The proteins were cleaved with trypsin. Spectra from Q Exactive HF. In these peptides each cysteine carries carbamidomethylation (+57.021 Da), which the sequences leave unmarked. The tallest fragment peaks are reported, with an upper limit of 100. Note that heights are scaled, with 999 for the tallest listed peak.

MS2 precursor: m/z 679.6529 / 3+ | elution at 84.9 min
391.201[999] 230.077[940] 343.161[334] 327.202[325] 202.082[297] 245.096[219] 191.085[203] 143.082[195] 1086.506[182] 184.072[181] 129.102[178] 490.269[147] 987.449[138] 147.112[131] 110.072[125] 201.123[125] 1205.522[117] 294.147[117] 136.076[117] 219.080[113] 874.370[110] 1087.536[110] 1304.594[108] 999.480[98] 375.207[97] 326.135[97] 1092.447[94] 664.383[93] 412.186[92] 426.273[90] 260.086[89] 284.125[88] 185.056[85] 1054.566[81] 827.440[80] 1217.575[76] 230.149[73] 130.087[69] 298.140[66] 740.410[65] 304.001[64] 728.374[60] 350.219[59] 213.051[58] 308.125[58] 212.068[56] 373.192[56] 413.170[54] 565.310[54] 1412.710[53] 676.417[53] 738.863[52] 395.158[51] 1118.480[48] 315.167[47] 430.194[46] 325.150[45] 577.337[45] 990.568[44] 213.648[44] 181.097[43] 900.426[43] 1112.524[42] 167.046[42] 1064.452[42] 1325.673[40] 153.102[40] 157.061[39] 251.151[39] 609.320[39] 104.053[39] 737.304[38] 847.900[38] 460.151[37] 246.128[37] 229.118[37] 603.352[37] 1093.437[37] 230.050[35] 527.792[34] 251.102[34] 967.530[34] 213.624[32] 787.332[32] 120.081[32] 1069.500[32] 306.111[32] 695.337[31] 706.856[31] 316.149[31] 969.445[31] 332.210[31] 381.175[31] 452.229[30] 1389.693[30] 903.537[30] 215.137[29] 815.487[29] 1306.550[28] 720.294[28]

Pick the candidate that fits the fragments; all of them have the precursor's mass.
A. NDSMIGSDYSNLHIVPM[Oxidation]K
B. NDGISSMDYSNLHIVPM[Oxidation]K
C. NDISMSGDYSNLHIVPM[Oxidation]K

The peptide is NDISMSGDYSNLHIVPM[Oxidation]K (C).

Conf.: 0.99
What each peak is:
147.112	y1
294.147	y2
391.201	y3
490.269	y4
603.352	y5
740.410	y6
967.530	y8
1054.566	y9
527.792	y9^2+
609.320	y10^2+
1389.693	y12
695.337	y12^2+
738.863	y13^2+
847.900	y15^2+
230.077	b2
343.161	b3
430.194	b4
129.102	y1-H2O
130.087	y1-NH3
230.149	y2-CH4SO
327.202	y3-CH4SO
373.192	y3-H2O
426.273	y4-CH4SO
676.417	y6-CH4SO
903.537	y8-CH4SO
990.568	y9-CH4SO
1412.710	y13-CH4SO
706.856	y13-CH4SO^2+
212.068	b2-H2O
213.051	b2-NH3
325.150	b3-H2O
326.135	b3-NH3
412.186	b4-H2O
413.170	b4-NH3
202.082	a2
315.167	a3
191.085	int(SM-CO)
201.123	int(IS)
219.080	int(SM)
229.118	int(DI)
245.096	int(PM[Oxidation])
251.102	int(YS)
251.151	int(LH)
260.086	int(SGD)
298.140	int(DIS-H2O)
306.111	int(SMS)
316.149	int(DIS)
350.219	int(HIV)
104.053	immonium M
110.072	immonium H
136.076	immonium Y